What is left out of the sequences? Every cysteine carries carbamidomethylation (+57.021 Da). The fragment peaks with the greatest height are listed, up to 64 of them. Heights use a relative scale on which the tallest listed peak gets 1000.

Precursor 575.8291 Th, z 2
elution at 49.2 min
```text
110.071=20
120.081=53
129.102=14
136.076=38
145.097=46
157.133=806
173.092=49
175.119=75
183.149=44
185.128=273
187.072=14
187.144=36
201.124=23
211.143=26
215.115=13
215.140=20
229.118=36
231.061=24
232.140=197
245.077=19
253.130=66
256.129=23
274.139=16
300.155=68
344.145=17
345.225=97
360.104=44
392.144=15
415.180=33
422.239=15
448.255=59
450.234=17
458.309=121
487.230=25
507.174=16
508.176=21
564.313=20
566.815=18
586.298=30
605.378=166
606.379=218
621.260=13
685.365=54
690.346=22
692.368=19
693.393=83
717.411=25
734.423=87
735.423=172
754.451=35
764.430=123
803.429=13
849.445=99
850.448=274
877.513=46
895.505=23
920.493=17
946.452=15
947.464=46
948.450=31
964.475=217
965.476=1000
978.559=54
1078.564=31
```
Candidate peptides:
#1 TATLAYELLR (confidence 80%)
Annotated peaks:
136.076	Y immonium
145.097	a2
173.092	b2
175.119	y1
256.129	b3-18
274.139	b3
693.393	y5
764.430	y6
877.513	y7
978.559	y8

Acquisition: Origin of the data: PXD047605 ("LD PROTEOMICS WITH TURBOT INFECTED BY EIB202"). Species sampled: Scophthalmus maximus. Sample details: material: liver lipid droplets; time: 48 hours post-injection; treatment: PBS injection (control). The digest was prepared with trypsin. Data were collected with HCD fragmentation on Q Exactive HF.